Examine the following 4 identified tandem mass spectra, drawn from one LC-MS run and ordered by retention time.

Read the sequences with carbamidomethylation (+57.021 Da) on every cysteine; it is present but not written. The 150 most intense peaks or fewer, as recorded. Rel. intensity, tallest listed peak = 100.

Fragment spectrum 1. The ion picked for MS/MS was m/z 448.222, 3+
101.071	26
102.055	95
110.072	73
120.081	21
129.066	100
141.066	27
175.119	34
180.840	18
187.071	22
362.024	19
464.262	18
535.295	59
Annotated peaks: 175.119 y1; 464.262 y4; 535.295 y5; 129.066 b2; 101.071 a2; 187.071 int. GE; 102.055 imm E; 110.072 imm H; 120.081 imm F
Leading candidate: AGELGENHAAFAR - probable, 90%
Formula: C57H87N19O19

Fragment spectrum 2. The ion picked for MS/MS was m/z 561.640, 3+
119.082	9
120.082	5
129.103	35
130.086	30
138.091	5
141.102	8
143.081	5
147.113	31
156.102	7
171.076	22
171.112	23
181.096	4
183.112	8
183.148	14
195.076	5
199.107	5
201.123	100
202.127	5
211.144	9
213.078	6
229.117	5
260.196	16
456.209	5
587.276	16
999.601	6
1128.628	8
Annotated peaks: 147.113 y1; 260.196 y2; 999.601 y8; 1128.628 y9; 229.117 b2; 129.103 y1-18; 130.086 y1-17; 201.123 a2; 171.112 int. PT-28; 181.096 int. PT-18; 183.148 int. LP-28; 199.107 int. PT; 211.144 int. LP; 456.209 int. PTQE; 202.127 a2 iso1
Leading candidate: DLPTQENNIRLELK - probable, 90%
Formula: C72H123N21O25

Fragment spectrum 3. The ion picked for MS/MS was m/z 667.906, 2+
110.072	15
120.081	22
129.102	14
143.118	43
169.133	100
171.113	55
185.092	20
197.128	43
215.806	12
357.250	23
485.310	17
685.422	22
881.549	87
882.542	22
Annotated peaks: 357.250 y3; 485.310 y5; 685.422 y7; 881.549 y9; 171.113 b2; 129.102 y1-18; 143.118 a2; 169.133 int. PV-28; 185.092 int. SP; 197.128 int. PV
Leading candidate: VASPVPVTVGAPIK - probable, 90%
Formula: C62H107N15O17

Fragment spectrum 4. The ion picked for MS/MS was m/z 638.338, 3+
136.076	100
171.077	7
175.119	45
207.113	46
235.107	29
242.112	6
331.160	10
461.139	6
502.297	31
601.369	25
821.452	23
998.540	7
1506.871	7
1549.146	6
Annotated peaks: 175.119 y1; 502.297 y4; 601.369 y5; 821.452 y7; 235.107 b2; 207.113 a2; 331.160 int. TSAA; 136.076 imm Y
Leading candidate: AYITSAALAETGYVVLDR - probable, 90%
Formula: C86H137N21O28

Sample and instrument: Sample organism: Microbacterium sp. LEw-1055. Proteins separated by SDS-PAGE, bands sliced and digested with trypsin; peptides analysed by nanoLC-MS/MS on a Q Exactive HF with a 180-min gradient. Conditions of this sample: strain: Viu22. For digestion, trypsin was used. MS instrument: Q Exactive HF.